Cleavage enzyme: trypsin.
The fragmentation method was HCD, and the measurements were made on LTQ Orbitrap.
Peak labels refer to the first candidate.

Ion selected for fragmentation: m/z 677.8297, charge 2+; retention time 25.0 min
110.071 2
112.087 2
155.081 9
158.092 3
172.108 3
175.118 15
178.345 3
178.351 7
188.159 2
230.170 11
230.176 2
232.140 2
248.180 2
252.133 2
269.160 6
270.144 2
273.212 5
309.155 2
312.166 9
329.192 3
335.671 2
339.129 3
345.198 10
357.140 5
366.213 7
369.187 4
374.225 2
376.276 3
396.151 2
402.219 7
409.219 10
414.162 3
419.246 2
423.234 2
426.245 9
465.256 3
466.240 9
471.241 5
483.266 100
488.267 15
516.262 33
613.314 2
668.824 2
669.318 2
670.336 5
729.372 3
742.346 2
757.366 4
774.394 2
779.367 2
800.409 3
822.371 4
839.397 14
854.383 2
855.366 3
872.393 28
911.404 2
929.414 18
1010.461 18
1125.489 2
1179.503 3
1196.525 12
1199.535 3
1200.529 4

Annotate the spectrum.
- 112.087: imm(R-NH3)
- 155.081: internal PG
- 158.092: y1-NH3
- 175.118: y1
- 230.170: tag ion
- 232.140: y2
- 252.133: internal GPP
- 309.155: internal GPPG
- 312.166: y3-NH3
- 329.192: y3
- 345.198: b1
- 357.140: internal PGSD
- 374.225: a2
- 402.219: b2
- 409.219: y4-NH3
- 414.162: internal PGSDG
- 426.245: y4
- 466.240: y5-NH3
- 483.266: y5
- 488.267: a3
- 516.262: b3
- 613.314: b4
- 668.824: precursor-H2O++
- 669.318: precursor-NH3++
- 670.336: b5
- 729.372: a6
- 742.346: y8
- 757.366: b6
- 822.371: y9-NH3
- 839.397: y9
- 854.383: b7-H2O
- 855.366: b7-NH3
- 872.393: b7
- 911.404: b8-H2O
- 929.414: b8
- 1010.461: y11

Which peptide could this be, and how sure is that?
[TMT6plex]-DGNPGSDGPPGR (prob. 0.99)

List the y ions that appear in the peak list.
y1, y2, y3, y4, y5, y8, y9 and y11.

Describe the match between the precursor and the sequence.
A theoretical m/z of 677.8311 puts the error at -2.0 ppm.